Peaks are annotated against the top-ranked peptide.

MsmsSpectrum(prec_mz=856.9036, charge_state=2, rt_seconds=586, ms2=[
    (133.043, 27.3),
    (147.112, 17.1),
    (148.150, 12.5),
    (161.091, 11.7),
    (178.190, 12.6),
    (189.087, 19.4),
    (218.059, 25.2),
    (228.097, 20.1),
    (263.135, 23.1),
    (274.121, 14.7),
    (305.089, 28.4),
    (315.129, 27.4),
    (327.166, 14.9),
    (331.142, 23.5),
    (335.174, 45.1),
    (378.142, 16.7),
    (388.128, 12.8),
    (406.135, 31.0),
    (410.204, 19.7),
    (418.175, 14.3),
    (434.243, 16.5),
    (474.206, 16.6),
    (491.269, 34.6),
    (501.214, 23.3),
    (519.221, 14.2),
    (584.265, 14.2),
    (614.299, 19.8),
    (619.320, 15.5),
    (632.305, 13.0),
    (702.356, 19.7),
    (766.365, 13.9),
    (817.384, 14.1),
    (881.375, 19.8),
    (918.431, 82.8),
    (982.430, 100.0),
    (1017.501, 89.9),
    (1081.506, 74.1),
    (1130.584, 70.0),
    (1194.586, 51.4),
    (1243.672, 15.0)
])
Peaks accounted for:
m/z 147.112: y(1) +K
m/z 335.174: y(3) +GM
m/z 434.243: y(4) +V
m/z 491.269: y(5) +G
m/z 619.320: y(6) +Q
m/z 766.365: y(7) +M[Oxidation]
m/z 881.375: y(8) +D
m/z 982.430: y(9) +T
m/z 1081.506: y(10) +V
m/z 1194.586: y(11) +L
m/z 189.087: b(2) +TS
m/z 406.135: b(4) +GC[Carbamidomethyl]
m/z 519.221: b(5) +L
m/z 632.305: b(6) +L
m/z 702.356: y(7)-CH4SO
m/z 817.384: y(8)-CH4SO
m/z 918.431: y(9)-CH4SO
m/z 1017.501: y(10)-CH4SO
m/z 1130.584: y(11)-CH4SO
m/z 1243.672: y(12)-CH4SO
m/z 228.097: b(3)-H2O
m/z 388.128: b(4)-H2O
m/z 501.214: b(5)-H2O
m/z 614.299: b(6)-H2O
m/z 161.091: a(2)
m/z 378.142: a(4)
m/z 218.059: GC[Carbamidomethyl] internal
m/z 274.121: C[Carbamidomethyl]L internal
m/z 305.089: SGC[Carbamidomethyl] internal
m/z 331.142: GC[Carbamidomethyl]L internal
m/z 418.175: SGC[Carbamidomethyl]L internal
m/z 133.043: immonium C(cam)
What it could be:
  TSGC[Carbamidomethyl]LLVTDM[Oxidation]QGVGMK (confidence 0.99)
Mods: carbamidomethylation on C4 and oxidation on M10
Elemental formula: C69H121N19O25S3
Calculated monoisotopic mass: 1711.7943 Da
Cleavages seen: 12 of 15
Observed mass: 1711.793 Da
Order not fixed by the main ion series: T1-S2, G3-C4, G14-M15

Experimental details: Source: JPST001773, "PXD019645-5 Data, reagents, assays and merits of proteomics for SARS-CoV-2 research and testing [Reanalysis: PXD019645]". Deep-scale proteomes of cell line models used in SARS-CoV-2 research (Calu-3, Caco-2, ACE2-transfected A549, Vero E6) and proteome changes upon viral infection of Vero E6 cells, reanalysed here. Proteins were proteolysed with trypsin. Measured on Orbitrap Fusion Lumos.